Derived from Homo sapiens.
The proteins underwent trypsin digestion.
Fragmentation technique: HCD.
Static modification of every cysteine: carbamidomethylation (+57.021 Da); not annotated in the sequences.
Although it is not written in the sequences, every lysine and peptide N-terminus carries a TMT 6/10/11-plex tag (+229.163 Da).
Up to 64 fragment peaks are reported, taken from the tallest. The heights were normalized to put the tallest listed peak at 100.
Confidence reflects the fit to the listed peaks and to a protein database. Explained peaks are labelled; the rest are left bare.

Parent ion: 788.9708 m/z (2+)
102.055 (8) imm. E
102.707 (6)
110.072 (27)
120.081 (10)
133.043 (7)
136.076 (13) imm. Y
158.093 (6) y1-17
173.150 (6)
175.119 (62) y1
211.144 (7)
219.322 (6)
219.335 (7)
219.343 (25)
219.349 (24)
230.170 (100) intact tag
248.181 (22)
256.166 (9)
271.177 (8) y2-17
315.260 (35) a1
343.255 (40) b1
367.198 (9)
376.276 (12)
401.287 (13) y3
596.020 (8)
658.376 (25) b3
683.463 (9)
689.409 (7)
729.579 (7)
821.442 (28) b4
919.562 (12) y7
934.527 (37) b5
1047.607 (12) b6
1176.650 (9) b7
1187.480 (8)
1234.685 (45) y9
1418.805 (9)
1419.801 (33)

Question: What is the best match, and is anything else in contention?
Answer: LWEYLLELLR
ID confidence: almost certain, 99%

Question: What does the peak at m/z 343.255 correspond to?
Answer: Peak at m/z 343.255, assigned b1: the first residue (L), charge 1+.

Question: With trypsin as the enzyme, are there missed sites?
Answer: Count: 0.